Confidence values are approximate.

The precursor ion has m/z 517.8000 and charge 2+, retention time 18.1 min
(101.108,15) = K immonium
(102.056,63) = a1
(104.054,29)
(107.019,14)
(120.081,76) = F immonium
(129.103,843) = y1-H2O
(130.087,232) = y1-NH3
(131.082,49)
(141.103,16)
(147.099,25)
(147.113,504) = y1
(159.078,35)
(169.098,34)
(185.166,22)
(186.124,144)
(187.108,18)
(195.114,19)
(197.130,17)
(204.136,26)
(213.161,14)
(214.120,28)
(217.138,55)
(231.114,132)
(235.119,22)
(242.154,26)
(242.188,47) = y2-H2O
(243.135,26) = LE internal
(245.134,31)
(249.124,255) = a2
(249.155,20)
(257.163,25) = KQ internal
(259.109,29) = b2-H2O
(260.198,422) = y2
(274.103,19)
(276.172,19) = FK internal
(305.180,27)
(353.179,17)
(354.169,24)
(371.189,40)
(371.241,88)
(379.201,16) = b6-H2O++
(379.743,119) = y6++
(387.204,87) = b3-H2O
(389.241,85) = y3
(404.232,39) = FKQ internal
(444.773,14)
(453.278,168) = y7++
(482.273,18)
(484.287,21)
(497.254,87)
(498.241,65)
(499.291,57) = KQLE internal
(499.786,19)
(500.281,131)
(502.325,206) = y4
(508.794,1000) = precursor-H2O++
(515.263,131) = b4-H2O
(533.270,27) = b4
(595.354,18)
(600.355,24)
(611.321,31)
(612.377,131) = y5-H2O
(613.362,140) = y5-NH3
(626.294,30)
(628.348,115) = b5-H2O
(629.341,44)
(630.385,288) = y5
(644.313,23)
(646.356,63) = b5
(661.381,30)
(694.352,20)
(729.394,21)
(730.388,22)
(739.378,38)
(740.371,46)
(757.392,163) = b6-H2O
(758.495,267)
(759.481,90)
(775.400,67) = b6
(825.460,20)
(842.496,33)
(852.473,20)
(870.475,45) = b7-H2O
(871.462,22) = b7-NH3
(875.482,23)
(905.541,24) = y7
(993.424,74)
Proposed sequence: EFKQLEIK, 99%
Theoretical neutral mass: 1033.5808 Da
Mass error: +4.5 ppm
Share of listed intensity explained: 71%
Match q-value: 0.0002
Observed mass: 1033.585 Da
Residues the ladder does not order: none

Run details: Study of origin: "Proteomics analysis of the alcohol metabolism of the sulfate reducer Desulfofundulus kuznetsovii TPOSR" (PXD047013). Source species: Desulfofundulus sp. TPOSR. Experimental condition: strain: TPOSR (DSM 110707); genome: GCF_011393055.1; material: cells; treatment: lactate (20 mM) as electron donor; time: mid-exponential phase. The digesting enzyme was trypsin. Setup: Orbitrap Exploris 480, HCD.